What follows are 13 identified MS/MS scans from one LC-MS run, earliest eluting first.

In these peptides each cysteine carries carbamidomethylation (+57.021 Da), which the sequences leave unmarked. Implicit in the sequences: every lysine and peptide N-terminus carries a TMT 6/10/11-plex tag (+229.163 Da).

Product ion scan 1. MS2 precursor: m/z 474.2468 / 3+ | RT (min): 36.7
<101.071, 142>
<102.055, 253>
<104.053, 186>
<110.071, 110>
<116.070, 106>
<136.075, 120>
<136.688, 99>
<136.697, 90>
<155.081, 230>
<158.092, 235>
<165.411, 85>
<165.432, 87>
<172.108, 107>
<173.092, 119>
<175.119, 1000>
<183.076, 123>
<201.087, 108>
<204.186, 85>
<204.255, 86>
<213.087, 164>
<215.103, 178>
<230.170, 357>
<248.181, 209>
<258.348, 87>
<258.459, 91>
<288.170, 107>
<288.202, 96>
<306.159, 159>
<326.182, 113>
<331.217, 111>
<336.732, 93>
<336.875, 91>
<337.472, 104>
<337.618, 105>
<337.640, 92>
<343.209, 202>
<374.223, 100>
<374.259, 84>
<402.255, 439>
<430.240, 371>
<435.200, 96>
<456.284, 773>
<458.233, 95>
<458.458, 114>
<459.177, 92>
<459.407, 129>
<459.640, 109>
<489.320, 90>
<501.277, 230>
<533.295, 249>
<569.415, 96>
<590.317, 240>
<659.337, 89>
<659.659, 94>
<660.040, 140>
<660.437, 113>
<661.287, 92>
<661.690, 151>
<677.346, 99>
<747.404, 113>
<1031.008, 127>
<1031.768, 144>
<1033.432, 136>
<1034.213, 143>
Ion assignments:
175.119,y1
402.255,b2
430.240,y4
230.170,whole tag
533.295,b3
590.317,b4
158.092,y1-NH3
501.277,y5
343.209,y3
104.053,Imm-M
101.071,Imm-Q
326.182,y3-NH3
331.217,b1
172.108,y3++
677.346,b5
659.337,b5-H2O
374.259,a2
Suggested sequence: TAMGSNQASPAR isolated at M+1 - high, 99%
Matched intensity: 41% | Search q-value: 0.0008

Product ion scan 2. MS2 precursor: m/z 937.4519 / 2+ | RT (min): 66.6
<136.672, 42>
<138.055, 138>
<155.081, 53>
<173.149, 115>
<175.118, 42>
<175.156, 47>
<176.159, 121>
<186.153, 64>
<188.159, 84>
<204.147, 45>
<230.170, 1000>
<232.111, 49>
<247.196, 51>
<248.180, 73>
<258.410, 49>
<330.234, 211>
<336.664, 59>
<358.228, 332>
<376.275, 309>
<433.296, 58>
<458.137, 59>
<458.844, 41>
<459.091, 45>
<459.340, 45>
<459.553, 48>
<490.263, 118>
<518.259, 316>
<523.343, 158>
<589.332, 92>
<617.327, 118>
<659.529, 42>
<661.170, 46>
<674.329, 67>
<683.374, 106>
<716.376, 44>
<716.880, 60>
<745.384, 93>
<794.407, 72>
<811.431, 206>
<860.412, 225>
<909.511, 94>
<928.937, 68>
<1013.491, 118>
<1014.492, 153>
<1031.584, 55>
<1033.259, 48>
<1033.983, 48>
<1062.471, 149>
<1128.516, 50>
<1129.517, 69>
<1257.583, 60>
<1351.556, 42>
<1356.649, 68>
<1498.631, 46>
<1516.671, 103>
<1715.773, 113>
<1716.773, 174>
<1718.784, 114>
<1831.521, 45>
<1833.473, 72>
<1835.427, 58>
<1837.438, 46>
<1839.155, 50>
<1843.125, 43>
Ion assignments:
230.170,whole tag
358.228,b1
518.259,b2
376.275,y1
860.412,b5
330.234,a1
811.431,y4
523.343,y2
1014.492,y6 isotope
1062.471,b7
490.263,a2
617.327,b3
1013.491,y6
683.374,y3
745.384,b4
589.332,a3
794.407,y4-NH3
1129.517,y7 isotope
1128.516,y7
Suggested sequence: QCVQDSDQCFK isolated at M+1 - high, 99%
Matched intensity: 57% | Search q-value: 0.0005

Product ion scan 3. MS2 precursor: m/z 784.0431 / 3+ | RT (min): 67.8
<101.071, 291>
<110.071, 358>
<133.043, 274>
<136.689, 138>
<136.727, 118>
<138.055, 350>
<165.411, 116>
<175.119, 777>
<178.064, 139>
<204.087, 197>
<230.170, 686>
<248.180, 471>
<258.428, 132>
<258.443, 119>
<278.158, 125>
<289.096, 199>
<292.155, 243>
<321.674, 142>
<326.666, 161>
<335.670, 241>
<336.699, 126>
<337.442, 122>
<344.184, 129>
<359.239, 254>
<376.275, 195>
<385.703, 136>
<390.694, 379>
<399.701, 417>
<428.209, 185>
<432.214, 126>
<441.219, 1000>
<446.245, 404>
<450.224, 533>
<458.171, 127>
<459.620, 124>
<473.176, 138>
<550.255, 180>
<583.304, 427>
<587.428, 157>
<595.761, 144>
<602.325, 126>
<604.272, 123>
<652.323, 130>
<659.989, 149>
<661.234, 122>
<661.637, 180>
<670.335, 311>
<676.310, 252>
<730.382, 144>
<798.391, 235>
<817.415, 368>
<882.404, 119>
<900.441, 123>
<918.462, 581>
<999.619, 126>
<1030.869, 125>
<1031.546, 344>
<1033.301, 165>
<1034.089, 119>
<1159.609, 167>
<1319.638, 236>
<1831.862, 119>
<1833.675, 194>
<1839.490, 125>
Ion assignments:
441.219,b6-H2O++
175.119,y1
230.170,whole tag
918.462,y8
450.224,b6++
583.304,b3
399.701,b5++
446.245,b2
390.694,b5-H2O++
817.415,y7
110.071,Imm-H
1031.546,y9
670.335,b4
101.071,Imm-Q
133.043,Imm-C(cam)
359.239,y3
292.155,b3++
335.670,b4++
1319.638,y11
798.391,b5
289.096,int. CQ
1159.609,y10
326.666,b4-H2O++
595.761,b8++
730.382,y6
652.323,b4-H2O
602.325,y5
Suggested sequence: SEHSQTMCQLTSQNEALR isolated at M+1 - high, 99%
Matched intensity: 62% | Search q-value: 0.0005

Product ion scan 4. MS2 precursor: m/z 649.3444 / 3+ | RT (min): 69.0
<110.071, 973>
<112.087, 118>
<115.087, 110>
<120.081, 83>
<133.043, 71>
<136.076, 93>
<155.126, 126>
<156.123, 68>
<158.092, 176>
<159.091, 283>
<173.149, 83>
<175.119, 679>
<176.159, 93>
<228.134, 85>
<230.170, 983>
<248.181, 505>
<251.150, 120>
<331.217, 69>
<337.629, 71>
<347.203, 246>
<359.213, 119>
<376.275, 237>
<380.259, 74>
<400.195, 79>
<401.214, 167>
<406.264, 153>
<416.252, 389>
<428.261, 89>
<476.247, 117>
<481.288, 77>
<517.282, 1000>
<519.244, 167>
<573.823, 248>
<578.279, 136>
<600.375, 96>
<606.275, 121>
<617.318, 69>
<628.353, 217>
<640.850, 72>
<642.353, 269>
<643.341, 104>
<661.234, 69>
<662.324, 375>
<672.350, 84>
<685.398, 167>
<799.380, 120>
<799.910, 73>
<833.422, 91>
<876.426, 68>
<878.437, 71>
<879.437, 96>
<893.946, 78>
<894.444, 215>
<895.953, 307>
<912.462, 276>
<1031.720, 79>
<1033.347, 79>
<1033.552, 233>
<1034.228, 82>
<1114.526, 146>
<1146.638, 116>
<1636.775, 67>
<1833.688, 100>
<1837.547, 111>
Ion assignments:
517.282,b5++
230.170,whole tag
110.071,Imm-H
175.119,y1
416.252,b3++
662.324,y5
159.091,Imm-W
912.462,y7
642.353,b7++
573.823,b6++
347.203,y3
1033.552,b5
158.092,y1-NH3
1114.526,y9
606.275,y10-H2O++
251.150,int. LH
799.380,y6
359.213,b1
112.087,Imm-R-NH3
476.247,y4
1146.638,b6
643.341,prec-NH3+++
400.195,y6++
799.910,b9++
331.217,a1
Suggested sequence: EKDSDLHWETAR isolated at M+1 - high, 99%
Matched intensity: 61% | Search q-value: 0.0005

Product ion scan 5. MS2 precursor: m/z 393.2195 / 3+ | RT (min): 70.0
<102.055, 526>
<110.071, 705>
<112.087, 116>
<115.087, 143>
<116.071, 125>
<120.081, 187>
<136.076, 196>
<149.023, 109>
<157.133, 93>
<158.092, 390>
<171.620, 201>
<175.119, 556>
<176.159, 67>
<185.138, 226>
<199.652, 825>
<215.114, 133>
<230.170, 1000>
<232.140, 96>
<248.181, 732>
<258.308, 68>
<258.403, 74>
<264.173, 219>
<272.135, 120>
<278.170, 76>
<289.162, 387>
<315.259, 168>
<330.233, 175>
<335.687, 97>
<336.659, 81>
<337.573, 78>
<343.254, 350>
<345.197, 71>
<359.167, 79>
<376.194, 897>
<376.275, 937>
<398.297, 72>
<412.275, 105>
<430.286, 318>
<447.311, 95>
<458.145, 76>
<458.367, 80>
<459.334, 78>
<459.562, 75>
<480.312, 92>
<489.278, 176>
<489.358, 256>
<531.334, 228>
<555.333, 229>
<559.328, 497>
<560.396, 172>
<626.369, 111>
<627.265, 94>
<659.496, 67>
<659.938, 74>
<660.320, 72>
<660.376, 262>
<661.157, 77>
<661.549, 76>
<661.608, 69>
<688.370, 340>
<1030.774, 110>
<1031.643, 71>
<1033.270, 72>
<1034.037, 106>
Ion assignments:
230.170,whole tag
376.194,y4
175.119,y1
102.055,Imm-E
559.328,b3
158.092,y1-NH3
289.162,y3
343.254,b1
688.370,b4
430.286,b2
660.376,a4
531.334,a3
489.278,y5
315.259,a1
215.114,y2-NH3
272.135,y3-NH3
112.087,Imm-R-NH3
412.275,b2-H2O
232.140,y2
359.167,y4-NH3
Suggested sequence: LSEELSGGR isolated at M+1 - high, 99%
Matched intensity: 47% | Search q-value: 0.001

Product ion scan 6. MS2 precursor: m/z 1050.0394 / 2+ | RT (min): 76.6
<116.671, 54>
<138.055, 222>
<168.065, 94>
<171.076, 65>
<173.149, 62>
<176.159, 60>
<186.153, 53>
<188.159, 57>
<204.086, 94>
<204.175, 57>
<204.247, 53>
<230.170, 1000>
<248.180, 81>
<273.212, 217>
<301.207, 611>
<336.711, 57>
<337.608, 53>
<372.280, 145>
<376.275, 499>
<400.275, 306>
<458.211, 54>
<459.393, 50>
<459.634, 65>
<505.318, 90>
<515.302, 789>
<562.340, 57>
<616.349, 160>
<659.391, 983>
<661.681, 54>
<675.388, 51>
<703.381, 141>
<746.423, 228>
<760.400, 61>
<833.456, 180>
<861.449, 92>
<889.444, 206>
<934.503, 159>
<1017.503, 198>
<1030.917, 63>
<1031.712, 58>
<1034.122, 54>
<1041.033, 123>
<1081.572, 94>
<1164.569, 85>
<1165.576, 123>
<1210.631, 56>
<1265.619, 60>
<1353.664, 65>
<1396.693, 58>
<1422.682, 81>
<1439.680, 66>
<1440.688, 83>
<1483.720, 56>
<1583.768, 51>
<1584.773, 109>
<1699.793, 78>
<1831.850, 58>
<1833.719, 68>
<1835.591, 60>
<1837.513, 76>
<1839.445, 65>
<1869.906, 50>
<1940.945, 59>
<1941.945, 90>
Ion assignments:
230.170,whole tag
659.391,y4
515.302,b3
301.207,b1
376.275,y1
400.275,b2
746.423,y5
273.212,a1
889.444,b7
1017.503,b8
833.456,y6
616.349,b4
934.503,y7
372.280,a2
703.381,b5
1041.033,prec-NH3++
1165.576,b9 isotope
1584.773,y13 isotope
1081.572,y8
861.449,a7
505.318,y2
1164.569,b9
1440.688,b12 isotope
1439.680,b12
760.400,b6
1265.619,b10
562.340,y3
675.388,a5
1583.768,y13
Suggested sequence: AVDTSGEQFTSSPGEK isolated at M+1 - high, 99%
Matched intensity: 75% | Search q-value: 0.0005

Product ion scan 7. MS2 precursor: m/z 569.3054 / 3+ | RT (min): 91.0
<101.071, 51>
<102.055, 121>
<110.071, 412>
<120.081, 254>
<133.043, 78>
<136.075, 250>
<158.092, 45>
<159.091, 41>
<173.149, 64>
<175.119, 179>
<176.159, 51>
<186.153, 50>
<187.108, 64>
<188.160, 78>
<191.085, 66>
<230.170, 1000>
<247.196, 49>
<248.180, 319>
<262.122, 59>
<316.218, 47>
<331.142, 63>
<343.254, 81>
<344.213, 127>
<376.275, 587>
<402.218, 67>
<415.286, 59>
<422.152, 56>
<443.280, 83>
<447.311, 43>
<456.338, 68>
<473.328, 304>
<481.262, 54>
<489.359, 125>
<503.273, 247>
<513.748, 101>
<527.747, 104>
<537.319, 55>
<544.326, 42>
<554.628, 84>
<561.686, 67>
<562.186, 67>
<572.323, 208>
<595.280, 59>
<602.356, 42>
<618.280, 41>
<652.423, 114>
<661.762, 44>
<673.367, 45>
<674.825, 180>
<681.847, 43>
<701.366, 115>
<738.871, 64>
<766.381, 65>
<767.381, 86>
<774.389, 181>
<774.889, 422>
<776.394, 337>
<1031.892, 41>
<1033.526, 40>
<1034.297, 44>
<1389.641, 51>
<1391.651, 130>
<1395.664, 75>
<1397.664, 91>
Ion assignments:
230.170,whole tag
376.275,y1
136.075,Imm-Y
503.273,y6++
572.323,b3
344.213,b1
489.359,y2
102.055,Imm-E
701.366,b4
652.423,y3
443.280,b2
415.286,a2
316.218,a1
673.367,a4
681.847,y9++
544.326,a3
Suggested sequence: NVEETTEYLK + a sodium ion in place of a proton (+21.982 Da) (site open) - fairly high, 90%

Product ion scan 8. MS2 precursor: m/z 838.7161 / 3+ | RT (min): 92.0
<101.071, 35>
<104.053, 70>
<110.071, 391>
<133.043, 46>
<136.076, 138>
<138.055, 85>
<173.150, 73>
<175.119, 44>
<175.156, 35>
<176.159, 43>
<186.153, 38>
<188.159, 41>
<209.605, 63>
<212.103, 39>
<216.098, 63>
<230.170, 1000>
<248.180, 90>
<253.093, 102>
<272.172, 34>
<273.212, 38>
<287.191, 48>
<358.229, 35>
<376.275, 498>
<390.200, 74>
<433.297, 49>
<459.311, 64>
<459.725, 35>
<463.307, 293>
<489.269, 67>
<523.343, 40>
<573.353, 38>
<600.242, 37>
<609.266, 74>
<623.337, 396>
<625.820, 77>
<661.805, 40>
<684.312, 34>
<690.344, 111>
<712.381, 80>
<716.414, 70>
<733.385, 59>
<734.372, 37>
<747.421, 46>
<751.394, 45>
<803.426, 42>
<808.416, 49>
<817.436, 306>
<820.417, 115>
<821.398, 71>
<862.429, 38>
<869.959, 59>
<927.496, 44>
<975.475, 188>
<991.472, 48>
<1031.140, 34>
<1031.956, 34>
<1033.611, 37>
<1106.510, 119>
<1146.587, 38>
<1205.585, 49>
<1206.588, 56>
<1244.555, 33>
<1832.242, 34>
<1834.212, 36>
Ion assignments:
230.170,whole tag
376.275,y1
110.071,Imm-H
975.475,b7
1106.510,b8
690.344,b4
390.200,b1
104.053,Imm-M
489.269,b2
459.311,y2-CH4SO
733.385,y4-CH4SO
1206.588,b9 isotope
1205.585,b9
991.472,y6-CH4SO
133.043,Imm-C(cam)
803.426,b5
573.353,y3-CH4SO
862.429,y5-CH4SO
Suggested sequence: CVSNIGDMVHDEECNM[Oxidation]K isolated at M+2 - fairly high, 95%
Matched intensity: 47% | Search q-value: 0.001

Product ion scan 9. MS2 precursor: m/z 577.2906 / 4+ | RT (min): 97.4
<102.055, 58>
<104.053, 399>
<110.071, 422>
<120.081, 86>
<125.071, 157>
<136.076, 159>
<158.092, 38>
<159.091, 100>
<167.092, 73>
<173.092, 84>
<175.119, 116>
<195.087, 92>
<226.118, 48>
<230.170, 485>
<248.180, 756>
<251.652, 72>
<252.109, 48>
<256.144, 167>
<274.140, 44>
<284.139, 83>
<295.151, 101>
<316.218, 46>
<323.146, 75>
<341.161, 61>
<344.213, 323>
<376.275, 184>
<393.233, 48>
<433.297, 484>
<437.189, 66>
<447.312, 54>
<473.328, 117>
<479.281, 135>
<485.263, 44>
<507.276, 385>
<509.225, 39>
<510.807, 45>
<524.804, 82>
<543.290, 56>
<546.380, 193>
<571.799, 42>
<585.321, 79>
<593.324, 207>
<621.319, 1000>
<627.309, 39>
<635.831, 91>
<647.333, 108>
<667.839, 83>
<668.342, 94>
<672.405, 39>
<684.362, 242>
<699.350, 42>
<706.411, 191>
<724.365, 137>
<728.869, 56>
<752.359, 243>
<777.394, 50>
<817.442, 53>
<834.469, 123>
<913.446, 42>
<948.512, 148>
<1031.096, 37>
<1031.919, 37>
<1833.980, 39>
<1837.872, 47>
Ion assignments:
621.319,b3
230.170,whole tag
433.297,y2
110.071,Imm-H
104.053,Imm-M
507.276,b2
344.213,b1
752.359,b4
593.324,a3
546.380,y3
706.411,y4
376.275,y1
256.144,int. PW-CO
136.076,Imm-Y
948.512,y6
724.365,a4
479.281,a2
834.469,y5
159.091,Imm-W
195.087,int. GH
635.831,y10++
284.139,int. PW
323.146,int. GAGH
167.092,int. GH-CO
437.189,int. GHNQ
341.161,int. PWG
728.869,y11++
543.290,y7++
817.442,y5-NH3
777.394,y12++
252.109,int. HN
316.218,a1
571.799,y8++
Suggested sequence: NYNMPWGAGHNQCLGK isolated at M+1 - high, 99%
Matched intensity: 69% | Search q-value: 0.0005

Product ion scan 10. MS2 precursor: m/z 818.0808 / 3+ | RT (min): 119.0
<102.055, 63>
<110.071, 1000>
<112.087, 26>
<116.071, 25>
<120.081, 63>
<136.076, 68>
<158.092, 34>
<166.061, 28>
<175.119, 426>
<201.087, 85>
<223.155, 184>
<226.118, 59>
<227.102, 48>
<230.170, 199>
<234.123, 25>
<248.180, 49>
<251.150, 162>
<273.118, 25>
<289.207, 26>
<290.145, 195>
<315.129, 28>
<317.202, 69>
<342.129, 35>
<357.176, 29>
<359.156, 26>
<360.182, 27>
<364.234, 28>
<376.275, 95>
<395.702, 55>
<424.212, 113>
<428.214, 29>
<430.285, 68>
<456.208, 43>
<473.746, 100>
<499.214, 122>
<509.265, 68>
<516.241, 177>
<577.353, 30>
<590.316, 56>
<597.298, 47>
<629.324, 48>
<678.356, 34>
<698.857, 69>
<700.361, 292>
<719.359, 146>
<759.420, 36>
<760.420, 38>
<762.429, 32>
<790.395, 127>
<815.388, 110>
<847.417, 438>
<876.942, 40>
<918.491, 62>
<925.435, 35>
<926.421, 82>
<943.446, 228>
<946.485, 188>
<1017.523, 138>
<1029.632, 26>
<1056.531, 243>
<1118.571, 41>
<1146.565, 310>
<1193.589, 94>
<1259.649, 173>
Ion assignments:
110.071,Imm-H
847.417,b6
175.119,y1
1146.565,b9
700.361,y6
1056.531,y9
943.446,y8
230.170,whole tag
290.145,y2
946.485,b7
223.155,int. LH-CO
516.241,y4
1259.649,b10
251.150,int. LH
719.359,b4
1017.523,b8
790.395,b5
499.214,y4-NH3
815.388,y7
1193.589,y10
201.087,int. EA
926.421,y8-NH3
317.202,b1
698.857,b11++
430.285,b2
102.055,Imm-E
918.491,a7
590.316,b3
629.324,y5
227.102,int. PE
597.298,y10++
1118.571,a9
876.942,b14++
925.435,y8-H2O
342.129,int. PED
158.092,y1-NH3
428.214,int. IQDA
357.176,int. IQD
364.234,int. LHI
315.129,int. QDA
112.087,Imm-R-NH3
289.207,a1
273.118,y2-NH3
Suggested sequence: SICEAGVAELHIQDALPEDR - high, 99%
Matched intensity: 85% | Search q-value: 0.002

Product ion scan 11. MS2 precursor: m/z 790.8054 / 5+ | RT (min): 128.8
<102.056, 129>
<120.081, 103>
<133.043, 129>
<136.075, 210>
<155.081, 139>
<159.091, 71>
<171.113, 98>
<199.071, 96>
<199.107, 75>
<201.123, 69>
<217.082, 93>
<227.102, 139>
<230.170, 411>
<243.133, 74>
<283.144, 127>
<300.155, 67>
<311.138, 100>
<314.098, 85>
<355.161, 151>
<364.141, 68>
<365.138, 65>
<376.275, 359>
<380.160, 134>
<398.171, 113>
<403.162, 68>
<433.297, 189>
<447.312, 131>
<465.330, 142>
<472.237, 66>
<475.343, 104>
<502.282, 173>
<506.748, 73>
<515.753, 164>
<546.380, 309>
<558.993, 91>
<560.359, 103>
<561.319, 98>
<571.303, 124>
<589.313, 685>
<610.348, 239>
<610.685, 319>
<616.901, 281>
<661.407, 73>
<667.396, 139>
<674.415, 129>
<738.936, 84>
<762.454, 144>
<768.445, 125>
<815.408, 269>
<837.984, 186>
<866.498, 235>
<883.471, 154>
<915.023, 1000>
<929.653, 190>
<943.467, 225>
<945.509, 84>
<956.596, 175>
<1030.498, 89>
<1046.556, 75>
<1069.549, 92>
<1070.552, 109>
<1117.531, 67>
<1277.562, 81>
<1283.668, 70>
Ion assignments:
915.023,y13++
589.313,b4
230.170,whole tag
376.275,y1
610.685,y13+++ isotope
546.380,y3
616.901,y7++
815.408,b6
610.348,y13+++
866.498,y12++
943.467,b7
433.297,y2
837.984,y11++
502.282,b3
355.161,int. PEQ
762.454,y5
227.102,int. PE
155.081,int. PG
674.415,y8++
133.043,Imm-C(cam)
102.056,Imm-E
571.303,b4-H2O
560.359,y6++
561.319,a4
171.113,int. GL
199.071,int. SE-H2O
217.082,int. SE
558.993,y11+++
1030.498,b8
738.936,y9++
1277.562,b10
199.107,int. PT
243.133,int. LE
661.407,y4
403.162,int. CLE
300.155,int. LEG
1117.531,b9
Suggested sequence: ASNSPEQSSCLEGLDSEVPGPTEDLKTDLGK isolated at M+2 - high, 99%
Matched intensity: 70% | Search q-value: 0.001

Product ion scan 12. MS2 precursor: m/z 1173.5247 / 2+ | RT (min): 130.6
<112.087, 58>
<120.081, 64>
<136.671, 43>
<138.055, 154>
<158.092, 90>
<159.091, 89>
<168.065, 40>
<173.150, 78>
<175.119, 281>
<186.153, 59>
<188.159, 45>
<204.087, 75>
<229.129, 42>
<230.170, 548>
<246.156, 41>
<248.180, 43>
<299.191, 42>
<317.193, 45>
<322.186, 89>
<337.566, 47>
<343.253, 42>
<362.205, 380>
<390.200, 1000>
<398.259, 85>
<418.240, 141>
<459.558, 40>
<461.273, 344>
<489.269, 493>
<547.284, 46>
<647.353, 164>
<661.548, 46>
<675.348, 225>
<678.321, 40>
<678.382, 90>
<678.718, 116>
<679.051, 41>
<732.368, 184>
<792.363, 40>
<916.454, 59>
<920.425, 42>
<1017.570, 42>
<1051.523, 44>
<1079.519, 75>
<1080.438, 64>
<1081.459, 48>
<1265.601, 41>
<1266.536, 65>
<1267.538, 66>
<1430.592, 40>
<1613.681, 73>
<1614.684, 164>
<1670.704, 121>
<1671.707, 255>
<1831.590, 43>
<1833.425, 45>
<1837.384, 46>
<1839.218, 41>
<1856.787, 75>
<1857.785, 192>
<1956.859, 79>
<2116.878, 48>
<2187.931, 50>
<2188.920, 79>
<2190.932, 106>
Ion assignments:
390.200,b1
230.170,whole tag
489.269,b2
362.205,a1
461.273,a2
175.119,y1
1671.707,y14 isotope
675.348,b3
1857.785,y15 isotope
732.368,b4
1614.684,y13 isotope
647.353,a3
418.240,y4
1670.704,y14
158.092,y1-NH3
159.091,Imm-W
1856.787,y15
1079.519,b7
1613.681,y13
1267.538,y10 isotope
1266.536,y10
916.454,b6
112.087,Imm-R-NH3
547.284,y5
317.193,y3
1051.523,a7
229.129,y2-NH3
920.425,y8
1265.601,b8
246.156,y2
792.363,y7
678.321,y6
Suggested sequence: CVWGPSYWCQNMETAAR isolated at M+1 - high, 99%
Matched intensity: 74% | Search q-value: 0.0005

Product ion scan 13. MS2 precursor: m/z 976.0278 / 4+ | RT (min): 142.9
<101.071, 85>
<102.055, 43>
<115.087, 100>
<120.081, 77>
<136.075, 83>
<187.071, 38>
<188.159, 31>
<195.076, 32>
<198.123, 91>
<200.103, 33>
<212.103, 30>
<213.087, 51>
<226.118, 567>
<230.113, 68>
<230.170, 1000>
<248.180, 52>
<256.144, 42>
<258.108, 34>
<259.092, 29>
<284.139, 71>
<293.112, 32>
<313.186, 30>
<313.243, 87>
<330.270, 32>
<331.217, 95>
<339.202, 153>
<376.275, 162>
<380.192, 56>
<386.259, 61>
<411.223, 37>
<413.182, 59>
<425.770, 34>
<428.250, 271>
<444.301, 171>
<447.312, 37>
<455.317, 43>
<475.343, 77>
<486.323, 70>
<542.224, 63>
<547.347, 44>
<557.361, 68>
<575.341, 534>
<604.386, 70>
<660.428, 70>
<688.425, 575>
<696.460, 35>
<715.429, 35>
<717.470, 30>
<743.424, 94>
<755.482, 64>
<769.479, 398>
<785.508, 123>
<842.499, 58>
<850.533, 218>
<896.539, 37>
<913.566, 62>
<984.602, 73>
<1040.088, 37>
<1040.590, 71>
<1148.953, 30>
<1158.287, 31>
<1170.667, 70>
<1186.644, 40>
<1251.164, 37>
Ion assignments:
230.170,whole tag
688.425,b4
575.341,b3
769.479,b10++
428.250,y4
850.533,int. PGPQLK
444.301,b2
339.202,int. PQL
785.508,y5
331.217,b1
101.071,Imm-Q
136.075,Imm-Y
984.602,y7
1040.590,b14++ isotope
660.428,a4
1170.667,y9
557.361,int. AQK
542.224,int. PWEE
913.566,y6
413.182,int. PWE
842.499,b6
380.192,int. PGPQ
547.347,a3
102.055,Imm-E
411.223,y4-NH3
896.539,y6-NH3
1040.088,b14++
696.460,int. PQLK
258.108,int. GEA
313.186,y3-H2O
Suggested sequence: TLMIPGPQLKPWEEYEETQGEAQKPQLA isolated at M+2 - fairly high, 90%
Matched intensity: 66% | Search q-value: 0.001

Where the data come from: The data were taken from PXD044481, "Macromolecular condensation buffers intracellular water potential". Sample species: Mus musculus. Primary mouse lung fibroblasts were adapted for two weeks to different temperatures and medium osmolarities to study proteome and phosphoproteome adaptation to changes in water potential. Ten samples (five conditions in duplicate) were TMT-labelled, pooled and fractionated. Proteins were cut into peptides with trypsin. Spectra were acquired by HCD fragmentation; the instrument was Q Exactive.